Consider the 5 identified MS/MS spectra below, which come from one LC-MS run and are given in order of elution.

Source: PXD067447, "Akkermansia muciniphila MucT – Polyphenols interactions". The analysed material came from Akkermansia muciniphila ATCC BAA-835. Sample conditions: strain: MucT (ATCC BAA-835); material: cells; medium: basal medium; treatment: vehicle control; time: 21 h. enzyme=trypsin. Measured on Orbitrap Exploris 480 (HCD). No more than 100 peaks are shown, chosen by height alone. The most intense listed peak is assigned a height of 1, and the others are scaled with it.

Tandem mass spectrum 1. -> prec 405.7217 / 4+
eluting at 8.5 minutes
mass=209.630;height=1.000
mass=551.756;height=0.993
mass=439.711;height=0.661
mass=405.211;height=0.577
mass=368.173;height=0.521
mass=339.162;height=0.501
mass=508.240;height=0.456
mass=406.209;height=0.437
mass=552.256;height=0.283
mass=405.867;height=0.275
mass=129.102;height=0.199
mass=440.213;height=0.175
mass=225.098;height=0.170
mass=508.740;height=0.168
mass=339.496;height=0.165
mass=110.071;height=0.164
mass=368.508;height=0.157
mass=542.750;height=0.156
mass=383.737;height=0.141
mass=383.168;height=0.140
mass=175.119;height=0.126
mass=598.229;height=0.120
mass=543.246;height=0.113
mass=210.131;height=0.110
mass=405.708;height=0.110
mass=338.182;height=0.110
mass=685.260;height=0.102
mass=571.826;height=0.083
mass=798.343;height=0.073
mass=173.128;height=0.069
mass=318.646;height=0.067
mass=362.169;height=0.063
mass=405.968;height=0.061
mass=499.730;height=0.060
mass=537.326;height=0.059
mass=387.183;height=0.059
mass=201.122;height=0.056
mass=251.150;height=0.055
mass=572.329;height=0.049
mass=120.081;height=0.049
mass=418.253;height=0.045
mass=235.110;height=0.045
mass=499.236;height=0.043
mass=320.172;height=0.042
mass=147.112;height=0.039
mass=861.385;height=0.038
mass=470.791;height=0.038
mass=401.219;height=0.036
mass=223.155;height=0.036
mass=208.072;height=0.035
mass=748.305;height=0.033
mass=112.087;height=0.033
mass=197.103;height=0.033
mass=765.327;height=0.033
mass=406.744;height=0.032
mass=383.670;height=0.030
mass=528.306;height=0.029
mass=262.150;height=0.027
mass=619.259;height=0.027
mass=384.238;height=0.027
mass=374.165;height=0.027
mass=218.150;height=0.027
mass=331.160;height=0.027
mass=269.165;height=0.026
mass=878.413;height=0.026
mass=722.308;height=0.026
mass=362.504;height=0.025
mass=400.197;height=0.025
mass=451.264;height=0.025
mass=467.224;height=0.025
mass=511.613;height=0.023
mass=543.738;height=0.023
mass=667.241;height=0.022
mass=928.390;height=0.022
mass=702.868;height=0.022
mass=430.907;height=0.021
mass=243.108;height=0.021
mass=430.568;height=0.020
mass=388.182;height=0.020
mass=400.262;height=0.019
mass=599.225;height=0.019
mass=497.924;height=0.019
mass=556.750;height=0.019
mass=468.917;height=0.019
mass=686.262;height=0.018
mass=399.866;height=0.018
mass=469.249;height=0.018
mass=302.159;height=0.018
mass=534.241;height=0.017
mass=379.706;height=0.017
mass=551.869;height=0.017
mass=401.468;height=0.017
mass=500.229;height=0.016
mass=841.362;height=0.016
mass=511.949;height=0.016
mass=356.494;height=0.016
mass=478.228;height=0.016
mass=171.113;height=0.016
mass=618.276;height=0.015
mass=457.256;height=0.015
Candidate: SKDFSDKFKHRPK [90%]
Modified residues: none; Elemental formula: C73H114N22O20
Peaks accounted for: 110.071 = imm(H); 112.087 = imm(R-NH3); 120.081 = imm(F); 129.102 = y1-H2O; 147.112 = y1; 269.165 = y4^2; 331.160 = b3; 400.262 = y3; 401.219 = prec-H2O^4; 401.468 = prec-NH3^4; 430.568 = y10^3; 468.917 = y11^3; 469.249 = y11^3 isotope; 470.791 = y7^2; 478.228 = b4; 511.613 = y12^3; 511.949 = y12^3 isotope; 528.306 = y8^2; 537.326 = y4; 571.826 = y9^2; 572.329 = y9^2 isotope; 702.868 = y11^2
Likely co-fragmented peptide: ISHLECDSRR, charge 3, m/z 405.87; its peaks: 175.119 = y1; 201.122 = b2; 338.182 = b3; 418.253 = y3; 451.264 = b4; 765.327 = y6; 798.343 = b7; 878.413 = y7

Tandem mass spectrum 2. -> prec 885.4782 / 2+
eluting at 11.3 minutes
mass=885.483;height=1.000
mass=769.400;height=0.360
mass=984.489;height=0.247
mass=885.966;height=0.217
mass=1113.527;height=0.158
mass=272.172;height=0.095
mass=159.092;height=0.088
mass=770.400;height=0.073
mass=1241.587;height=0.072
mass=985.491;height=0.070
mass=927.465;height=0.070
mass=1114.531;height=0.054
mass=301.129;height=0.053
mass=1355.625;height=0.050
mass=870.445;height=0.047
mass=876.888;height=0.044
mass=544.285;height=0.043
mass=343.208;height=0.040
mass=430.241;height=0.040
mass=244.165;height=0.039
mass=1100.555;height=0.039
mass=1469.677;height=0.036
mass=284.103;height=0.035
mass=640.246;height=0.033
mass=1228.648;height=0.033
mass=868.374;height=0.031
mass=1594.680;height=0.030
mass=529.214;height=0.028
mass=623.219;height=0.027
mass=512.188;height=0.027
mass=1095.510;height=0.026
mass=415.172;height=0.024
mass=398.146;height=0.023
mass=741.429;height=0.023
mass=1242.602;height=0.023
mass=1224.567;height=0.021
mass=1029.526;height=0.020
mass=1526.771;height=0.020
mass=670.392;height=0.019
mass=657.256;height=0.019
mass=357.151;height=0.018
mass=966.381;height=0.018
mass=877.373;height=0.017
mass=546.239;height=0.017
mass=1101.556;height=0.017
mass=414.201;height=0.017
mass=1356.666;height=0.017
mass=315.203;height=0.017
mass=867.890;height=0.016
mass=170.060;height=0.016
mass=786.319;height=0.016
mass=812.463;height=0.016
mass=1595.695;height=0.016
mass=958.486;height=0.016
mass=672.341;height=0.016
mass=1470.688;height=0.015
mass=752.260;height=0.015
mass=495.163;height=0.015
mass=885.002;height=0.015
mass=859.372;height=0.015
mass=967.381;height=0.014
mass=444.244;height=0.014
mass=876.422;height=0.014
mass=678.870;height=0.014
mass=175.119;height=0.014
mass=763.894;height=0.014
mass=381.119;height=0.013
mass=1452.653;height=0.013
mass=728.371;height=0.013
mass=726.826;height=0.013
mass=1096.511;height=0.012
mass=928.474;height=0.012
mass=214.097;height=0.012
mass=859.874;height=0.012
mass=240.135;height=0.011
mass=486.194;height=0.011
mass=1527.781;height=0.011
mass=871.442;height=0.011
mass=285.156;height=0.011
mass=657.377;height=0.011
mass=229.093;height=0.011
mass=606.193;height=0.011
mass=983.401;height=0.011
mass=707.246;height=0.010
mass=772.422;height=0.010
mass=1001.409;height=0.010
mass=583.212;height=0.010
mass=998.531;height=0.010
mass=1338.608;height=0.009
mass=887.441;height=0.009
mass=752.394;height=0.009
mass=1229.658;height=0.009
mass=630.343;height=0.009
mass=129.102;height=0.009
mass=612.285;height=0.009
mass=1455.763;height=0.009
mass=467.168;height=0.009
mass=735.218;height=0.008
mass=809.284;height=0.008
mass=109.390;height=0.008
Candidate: AAAAEKKAAADAASVEAPK [90%]
Modified residues: none; Elemental formula: C75H128N22O27
Peaks accounted for: 129.102 = y1-H2O; 244.165 = y2; 285.156 = b4; 315.203 = y3; 414.201 = b5; 444.244 = y4; 630.343 = y6; 670.392 = b7; 678.870 = y14^2; 728.371 = b16^2; 741.429 = b8; 763.894 = b17^2; 772.422 = y8; 812.463 = b9; 887.441 = y9; 958.486 = y10; 998.531 = b11; 1029.526 = y11; 1100.555 = y12; 1101.556 = y12 isotope; 1228.648 = y13; 1229.658 = y13 isotope; 1455.763 = b16; 1526.771 = b17; 1527.781 = b17 isotope
Likely co-fragmented peptide: WNNNQEGGTPQNSAPR, charge 2, m/z 885.40; its peaks: 175.119 = y1; 272.172 = y2; 301.129 = b2; 343.208 = y3; 415.172 = b3; 430.241 = y4; 529.214 = b4; 544.285 = y5; 672.341 = y6; 769.400 = y7; 786.319 = b6; 870.445 = y8; 927.465 = y9; 984.489 = y10; 1001.409 = b9; 1113.527 = y11; 1241.587 = y12; 1355.625 = y13; 1469.677 = y14

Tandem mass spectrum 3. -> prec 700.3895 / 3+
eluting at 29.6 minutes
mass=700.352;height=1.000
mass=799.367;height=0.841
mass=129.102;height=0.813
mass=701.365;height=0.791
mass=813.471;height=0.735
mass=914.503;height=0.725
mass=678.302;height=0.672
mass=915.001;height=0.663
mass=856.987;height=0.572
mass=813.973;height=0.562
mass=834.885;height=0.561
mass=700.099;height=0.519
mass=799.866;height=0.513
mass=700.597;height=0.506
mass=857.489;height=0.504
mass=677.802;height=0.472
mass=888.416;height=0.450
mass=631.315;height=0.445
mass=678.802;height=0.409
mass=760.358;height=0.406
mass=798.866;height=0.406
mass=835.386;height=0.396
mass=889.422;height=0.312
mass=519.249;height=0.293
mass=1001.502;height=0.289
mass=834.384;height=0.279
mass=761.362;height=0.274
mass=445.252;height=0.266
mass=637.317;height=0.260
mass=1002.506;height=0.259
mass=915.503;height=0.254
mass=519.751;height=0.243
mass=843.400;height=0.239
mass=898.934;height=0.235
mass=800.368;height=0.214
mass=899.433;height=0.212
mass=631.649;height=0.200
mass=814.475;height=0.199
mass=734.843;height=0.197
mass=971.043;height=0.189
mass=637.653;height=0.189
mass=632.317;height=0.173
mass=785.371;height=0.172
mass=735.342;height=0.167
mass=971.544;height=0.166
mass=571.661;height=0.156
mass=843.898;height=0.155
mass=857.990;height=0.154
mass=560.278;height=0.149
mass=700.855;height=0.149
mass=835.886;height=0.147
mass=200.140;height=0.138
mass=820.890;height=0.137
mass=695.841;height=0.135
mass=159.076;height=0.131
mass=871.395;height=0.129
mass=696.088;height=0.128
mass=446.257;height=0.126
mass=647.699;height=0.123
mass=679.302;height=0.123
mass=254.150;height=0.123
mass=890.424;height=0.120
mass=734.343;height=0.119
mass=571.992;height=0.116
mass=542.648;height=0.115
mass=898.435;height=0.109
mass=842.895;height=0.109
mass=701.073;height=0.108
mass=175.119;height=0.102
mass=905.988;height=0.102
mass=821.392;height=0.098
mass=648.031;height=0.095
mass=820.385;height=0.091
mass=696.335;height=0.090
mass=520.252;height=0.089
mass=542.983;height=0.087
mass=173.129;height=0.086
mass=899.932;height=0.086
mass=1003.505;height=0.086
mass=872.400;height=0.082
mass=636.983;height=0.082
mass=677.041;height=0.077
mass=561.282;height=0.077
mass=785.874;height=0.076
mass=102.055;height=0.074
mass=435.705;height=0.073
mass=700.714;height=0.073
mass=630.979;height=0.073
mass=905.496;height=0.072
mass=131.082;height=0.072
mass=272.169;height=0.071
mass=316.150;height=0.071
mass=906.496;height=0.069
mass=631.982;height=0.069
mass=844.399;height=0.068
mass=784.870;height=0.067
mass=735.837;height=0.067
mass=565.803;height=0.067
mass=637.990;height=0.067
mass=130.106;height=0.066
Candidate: ASLDSPENSKLRELLIASR [90%]
Modified residues: none; Elemental formula: C89H155N27O31
Peaks accounted for: 102.055 = imm(E); 131.082 = a2; 159.076 = b2; 175.119 = y1; 254.150 = b3-H2O; 316.150 = int SLD; 647.699 = y17^3; 648.031 = y17^3 isotope; 813.471 = y14^2; 813.973 = y14^2 isotope; 814.475 = y14^2 2nd isotope; 856.987 = y15^2; 857.489 = y15^2 isotope; 857.990 = y15^2 2nd isotope; 905.496 = y16-H2O^2; 905.988 = y16-NH3^2; 906.496 = y16-NH3^2 isotope; 914.503 = y16^2; 915.001 = y16^2 isotope; 915.503 = y16^2 2nd isotope; 971.043 = y17^2; 971.544 = y17^2 isotope
Likely co-fragmented peptide: RFRYANNDMADLEAKLQEADAAGAR, charge 4, m/z 699.84; its peaks: 445.252 = y5; 560.278 = y6; 631.315 = y7; 760.358 = y8; 888.416 = y9; 1001.502 = y10

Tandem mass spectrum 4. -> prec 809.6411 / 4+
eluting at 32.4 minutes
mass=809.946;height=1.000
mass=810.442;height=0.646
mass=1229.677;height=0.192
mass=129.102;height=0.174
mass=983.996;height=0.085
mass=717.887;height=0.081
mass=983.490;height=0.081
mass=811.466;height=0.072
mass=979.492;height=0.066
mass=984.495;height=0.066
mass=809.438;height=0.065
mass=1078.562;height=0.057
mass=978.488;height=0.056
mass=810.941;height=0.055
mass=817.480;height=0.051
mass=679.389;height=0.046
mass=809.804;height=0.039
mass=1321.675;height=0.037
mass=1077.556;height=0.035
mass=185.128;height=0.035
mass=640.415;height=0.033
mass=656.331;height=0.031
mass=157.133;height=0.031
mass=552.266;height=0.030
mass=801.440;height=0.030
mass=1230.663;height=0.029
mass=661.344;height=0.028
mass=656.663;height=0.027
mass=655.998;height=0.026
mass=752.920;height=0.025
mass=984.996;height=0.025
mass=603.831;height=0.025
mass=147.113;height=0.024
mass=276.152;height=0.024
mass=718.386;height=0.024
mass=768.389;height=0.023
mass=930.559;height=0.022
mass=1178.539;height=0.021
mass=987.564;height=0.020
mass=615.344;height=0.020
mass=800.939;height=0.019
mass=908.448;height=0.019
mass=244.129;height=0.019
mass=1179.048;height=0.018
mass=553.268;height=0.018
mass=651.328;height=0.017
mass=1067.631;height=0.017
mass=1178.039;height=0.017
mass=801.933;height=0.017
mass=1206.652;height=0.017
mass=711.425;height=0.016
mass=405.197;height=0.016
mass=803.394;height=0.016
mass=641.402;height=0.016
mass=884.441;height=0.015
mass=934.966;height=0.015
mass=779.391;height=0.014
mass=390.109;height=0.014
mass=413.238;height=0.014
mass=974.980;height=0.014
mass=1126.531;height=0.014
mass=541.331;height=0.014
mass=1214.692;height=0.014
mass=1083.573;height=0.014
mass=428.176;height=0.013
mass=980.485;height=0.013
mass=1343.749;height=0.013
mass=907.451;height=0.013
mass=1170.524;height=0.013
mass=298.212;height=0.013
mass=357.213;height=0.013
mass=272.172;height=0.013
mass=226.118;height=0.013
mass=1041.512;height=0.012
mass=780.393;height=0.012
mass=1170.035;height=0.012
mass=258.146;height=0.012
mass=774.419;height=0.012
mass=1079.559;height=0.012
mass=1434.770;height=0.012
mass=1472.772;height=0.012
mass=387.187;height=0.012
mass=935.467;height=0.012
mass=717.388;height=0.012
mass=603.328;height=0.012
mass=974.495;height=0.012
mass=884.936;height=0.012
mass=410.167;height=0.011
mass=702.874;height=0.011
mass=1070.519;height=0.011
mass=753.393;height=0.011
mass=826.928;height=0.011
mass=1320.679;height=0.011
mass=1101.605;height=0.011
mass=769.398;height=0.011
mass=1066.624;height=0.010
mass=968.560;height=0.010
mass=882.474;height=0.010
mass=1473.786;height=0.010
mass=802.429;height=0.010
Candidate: VSGPADIAGICNGDPTDFTTMANPENKKIMK [99%]
Modified residues: none; Elemental formula: C137H223N37O47S3
Peaks accounted for: 129.102 = y1-H2O; 147.113 = y1; 226.118 = b3-H2O; 244.129 = b3; 655.998 = y17^3; 656.331 = y17^3 isotope; 656.663 = y17^3 2nd isotope; 702.874 = y12^2; 753.393 = y13^2; 768.389 = b9; 769.398 = b9 isotope; 826.928 = y14^2; 884.441 = y15^2; 884.936 = y15^2 isotope; 934.966 = y16^2; 935.467 = y16^2 isotope; 974.495 = y17-H2O^2; 974.980 = y17-NH3^2; 983.490 = y17^2; 983.996 = y17^2 isotope; 984.495 = y17^2 2nd isotope; 984.996 = y17^2 3rd isotope; 987.564 = y8; 1101.605 = y9; 1126.531 = y20^2; 1178.039 = y21^2; 1178.539 = y21^2 isotope; 1179.048 = y21^2 2nd isotope
Likely co-fragmented peptide: DFKPSDLPPYTLVK, charge 2, m/z 810.44; its peaks: 803.394 = b7; 817.480 = y7; 930.559 = y8; 1229.677 = y11

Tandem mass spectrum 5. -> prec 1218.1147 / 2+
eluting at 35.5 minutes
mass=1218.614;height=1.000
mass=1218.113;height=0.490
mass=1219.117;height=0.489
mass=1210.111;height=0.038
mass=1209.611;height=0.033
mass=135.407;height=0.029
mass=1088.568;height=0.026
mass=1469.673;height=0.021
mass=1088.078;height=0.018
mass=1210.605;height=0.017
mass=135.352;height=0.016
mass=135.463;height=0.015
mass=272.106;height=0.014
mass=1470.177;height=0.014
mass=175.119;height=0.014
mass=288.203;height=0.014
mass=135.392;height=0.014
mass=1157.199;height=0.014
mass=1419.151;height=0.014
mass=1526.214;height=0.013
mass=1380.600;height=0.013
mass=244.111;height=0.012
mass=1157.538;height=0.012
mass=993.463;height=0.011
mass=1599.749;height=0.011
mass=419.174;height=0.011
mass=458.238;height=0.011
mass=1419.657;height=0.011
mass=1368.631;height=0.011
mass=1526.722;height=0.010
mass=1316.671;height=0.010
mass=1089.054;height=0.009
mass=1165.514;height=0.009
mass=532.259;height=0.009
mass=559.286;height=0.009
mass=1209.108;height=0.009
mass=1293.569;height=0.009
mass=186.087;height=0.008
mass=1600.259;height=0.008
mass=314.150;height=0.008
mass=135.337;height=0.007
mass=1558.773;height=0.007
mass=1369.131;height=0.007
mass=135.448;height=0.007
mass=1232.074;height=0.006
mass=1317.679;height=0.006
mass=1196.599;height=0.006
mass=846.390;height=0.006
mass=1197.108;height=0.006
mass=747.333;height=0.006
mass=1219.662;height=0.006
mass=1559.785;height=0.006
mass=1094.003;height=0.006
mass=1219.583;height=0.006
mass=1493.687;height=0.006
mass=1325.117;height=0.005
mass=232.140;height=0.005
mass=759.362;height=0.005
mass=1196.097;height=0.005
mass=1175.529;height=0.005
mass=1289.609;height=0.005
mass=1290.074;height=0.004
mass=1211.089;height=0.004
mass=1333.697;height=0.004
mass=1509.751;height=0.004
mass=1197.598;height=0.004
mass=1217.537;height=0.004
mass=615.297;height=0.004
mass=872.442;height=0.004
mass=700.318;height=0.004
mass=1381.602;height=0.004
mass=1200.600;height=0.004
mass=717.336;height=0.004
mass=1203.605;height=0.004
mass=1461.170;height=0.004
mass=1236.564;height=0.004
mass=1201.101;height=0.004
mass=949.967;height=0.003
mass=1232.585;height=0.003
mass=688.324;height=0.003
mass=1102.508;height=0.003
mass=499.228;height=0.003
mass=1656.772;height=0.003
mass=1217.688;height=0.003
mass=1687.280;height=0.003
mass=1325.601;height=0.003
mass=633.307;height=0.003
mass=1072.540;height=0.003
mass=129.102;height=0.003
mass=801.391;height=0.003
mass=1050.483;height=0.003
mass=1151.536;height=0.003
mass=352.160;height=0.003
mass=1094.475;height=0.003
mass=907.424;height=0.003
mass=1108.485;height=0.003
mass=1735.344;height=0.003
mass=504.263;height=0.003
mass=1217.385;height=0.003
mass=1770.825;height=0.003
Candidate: MEASTNLIGGQPFSIANMREIR [90%]
Modified residues: none; Elemental formula: C103H171N31O33S2
Peaks accounted for: 175.119 = y1; 288.203 = y2; 747.333 = b7; 801.391 = y6-NH3; 872.442 = y7-NH3; 1072.540 = y9-NH3; 1088.078 = y20^2; 1102.508 = b11; 1209.108 = prec-H2O^2; 1209.611 = prec-NH3^2; 1210.111 = prec-NH3^2 isotope; 1210.605 = prec-NH3^2 2nd isotope; 1218.113 = prec^2; 1218.614 = prec^2 isotope; 1219.117 = prec^2 2nd isotope; 1316.671 = y11-NH3; 1317.679 = y11-NH3 isotope; 1333.697 = y11; 1558.773 = y14-NH3; 1559.785 = y14-NH3 isotope